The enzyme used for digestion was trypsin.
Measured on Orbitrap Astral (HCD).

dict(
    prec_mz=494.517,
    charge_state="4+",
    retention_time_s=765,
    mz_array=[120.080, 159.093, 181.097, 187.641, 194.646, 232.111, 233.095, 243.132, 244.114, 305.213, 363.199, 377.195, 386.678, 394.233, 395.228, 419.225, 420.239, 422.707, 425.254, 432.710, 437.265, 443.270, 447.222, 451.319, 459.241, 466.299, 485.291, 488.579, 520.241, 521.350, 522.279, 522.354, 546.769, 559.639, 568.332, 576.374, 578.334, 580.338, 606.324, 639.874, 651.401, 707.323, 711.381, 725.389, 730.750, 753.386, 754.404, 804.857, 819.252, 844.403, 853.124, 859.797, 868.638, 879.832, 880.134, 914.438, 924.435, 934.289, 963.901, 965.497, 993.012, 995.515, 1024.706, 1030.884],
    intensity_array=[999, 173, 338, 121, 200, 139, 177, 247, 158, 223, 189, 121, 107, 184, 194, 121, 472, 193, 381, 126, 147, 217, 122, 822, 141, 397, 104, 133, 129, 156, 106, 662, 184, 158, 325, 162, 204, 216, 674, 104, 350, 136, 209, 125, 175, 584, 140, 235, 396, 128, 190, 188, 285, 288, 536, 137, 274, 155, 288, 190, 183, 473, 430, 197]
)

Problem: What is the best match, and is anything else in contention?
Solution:
* [TMTpro]-DWFIEMPTEAK[TMTpro]	near certain, 99%

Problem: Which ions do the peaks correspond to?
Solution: 120.08 [imm F] | 159.09 [imm W] | 305.21 [cleaved tag] | 420.24 [b1] | 425.25 [y5^2] | 451.32 [y1] | 522.35 [y2] | 578.33 [a2] | 606.32 [b2] | 651.40 [y3] | 725.39 [a3] | 753.39 [b3] | 995.52 [b5]

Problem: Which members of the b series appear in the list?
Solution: b1, b2, b3 and b5.

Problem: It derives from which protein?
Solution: Microtubule-associated protein 2 (MAP2, P11137), residues 264 to 274.